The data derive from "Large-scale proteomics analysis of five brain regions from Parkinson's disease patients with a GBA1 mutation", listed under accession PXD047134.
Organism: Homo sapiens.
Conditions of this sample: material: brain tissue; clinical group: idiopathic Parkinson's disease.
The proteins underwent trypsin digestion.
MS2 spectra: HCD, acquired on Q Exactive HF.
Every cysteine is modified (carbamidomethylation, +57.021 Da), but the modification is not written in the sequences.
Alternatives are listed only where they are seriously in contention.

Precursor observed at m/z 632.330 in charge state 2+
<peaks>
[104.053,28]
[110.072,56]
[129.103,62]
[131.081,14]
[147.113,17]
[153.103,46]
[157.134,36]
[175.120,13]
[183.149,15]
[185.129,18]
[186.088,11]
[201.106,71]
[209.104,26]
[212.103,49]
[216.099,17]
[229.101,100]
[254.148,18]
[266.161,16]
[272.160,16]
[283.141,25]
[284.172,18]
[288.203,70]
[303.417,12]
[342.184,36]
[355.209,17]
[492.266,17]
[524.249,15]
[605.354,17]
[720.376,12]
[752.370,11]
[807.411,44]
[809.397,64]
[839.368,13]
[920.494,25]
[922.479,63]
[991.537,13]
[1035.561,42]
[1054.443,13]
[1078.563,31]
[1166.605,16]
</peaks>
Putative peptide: PMILGYWDIR
Confidence in the match: secure
Modified residues: none; Formula: C60H90N14O14S; Calculated monoisotopic mass: 1262.6482 Da; Intensity explained: 43%; Bonds covered: 7 of 9; Precursor neutral mass: 1262.645 Da
What each peak is:
| m/z | ion |
|---|---|
| 229.101 | b2 |
| 201.106 | a2 |
| 288.203 | y2 |
| 809.397 | y6 |
| 922.479 | y7 |
| 1035.561 | y8 |
| 342.184 | b3 |
| 104.053 | immonium M |
| 1166.605 | y9 |
| 175.120 | y1 |
| 752.370 | y5 |